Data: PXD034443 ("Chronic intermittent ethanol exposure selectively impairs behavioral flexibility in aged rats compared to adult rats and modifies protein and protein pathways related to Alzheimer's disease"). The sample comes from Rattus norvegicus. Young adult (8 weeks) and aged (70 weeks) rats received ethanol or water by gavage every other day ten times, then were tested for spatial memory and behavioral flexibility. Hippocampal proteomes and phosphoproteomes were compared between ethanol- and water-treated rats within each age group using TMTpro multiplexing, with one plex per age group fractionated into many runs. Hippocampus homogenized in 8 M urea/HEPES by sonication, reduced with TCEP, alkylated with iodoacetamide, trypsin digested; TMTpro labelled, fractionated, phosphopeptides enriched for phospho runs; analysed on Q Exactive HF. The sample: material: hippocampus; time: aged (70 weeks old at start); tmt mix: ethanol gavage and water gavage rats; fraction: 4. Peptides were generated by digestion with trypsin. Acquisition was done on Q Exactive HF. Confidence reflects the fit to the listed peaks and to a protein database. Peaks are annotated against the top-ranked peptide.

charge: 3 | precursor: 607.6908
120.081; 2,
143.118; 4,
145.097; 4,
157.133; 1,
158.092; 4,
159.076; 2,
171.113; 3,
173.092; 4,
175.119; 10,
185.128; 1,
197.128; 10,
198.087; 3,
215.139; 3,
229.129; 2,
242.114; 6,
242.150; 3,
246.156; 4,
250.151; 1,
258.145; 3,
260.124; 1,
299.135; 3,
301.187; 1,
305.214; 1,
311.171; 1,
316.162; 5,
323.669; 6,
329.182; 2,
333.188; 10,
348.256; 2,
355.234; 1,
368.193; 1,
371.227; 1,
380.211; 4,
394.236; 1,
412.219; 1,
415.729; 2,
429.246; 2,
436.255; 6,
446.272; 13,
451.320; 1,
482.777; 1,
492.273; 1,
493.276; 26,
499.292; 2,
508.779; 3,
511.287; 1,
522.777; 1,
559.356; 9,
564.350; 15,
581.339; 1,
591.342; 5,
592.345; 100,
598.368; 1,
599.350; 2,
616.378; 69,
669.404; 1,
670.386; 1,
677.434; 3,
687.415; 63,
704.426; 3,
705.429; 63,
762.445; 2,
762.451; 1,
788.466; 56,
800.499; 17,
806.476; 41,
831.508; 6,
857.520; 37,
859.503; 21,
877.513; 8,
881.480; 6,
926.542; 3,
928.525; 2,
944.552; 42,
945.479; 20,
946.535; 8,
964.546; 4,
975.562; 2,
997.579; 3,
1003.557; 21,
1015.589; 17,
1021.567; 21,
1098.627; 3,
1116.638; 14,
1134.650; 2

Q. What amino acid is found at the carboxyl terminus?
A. The residue is arginine (R).

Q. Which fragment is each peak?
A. 592.345 is b3, 616.378 is y6, 687.415 is y7, 705.429 is b4, 788.466 is b5-18, 944.552 is y10, 806.476 is b5, 857.520 is y9, 493.276 is b2, 1003.557 is b8-18, 1021.567 is b8, 859.503 is b6-18, 800.499 is y8, 1015.589 is y11, 564.350 is a3, 1116.638 is y12, 446.272 is y4, 333.188 is y3, 197.128 is internal IT-18, 175.119 is y1, 559.356 is y5, 877.513 is b6, 946.535 is b7-18, 242.114 is internal TAS-18, 436.255 is b1, 316.162 is y3-17, 145.097 is internal TA-28, 964.546 is b7, 173.092 is internal TA, 246.156 is y2, 143.118 is internal GL-28, 158.092 is y1-17, 242.150 is internal GLA, 997.579 is y11-18, 926.542 is y10-18, 677.434 is a4, 258.145 is internal SGL, 215.139 is internal IT, 1098.627 is y12-18, 171.113 is internal GL, 429.246 is y4-17, 499.292 is y11-18^2+, 159.076 is internal AS, 229.129 is y2-17, 329.182 is internal ASGL, 599.350 is y6-17, 1134.650 is b9, 305.214 is intact tag, 598.368 is y6-18, 669.404 is y7-18, 670.386 is y7-17, 355.234 is internal LAGL, 371.227 is internal GVIT, 260.124 is internal TAS, 157.133 is internal LA-28, 185.128 is internal LA

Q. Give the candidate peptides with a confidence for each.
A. (tmtpro)-MGVITASGLAGLLSAR
Est. probability: 0.99

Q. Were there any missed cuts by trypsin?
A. None were missed.

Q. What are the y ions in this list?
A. y1, y2, y3, y4, y5, y6, y7, y8, y9, y10, y11 and y12.

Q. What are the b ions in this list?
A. b1, b2, b3, b4, b5, b6, b7, b8 and b9.

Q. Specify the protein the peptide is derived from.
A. MICOS complex subunit (Apool, A6IV95), residues 115 to 130; the same sequence is also encoded elsewhere (other genes: 1).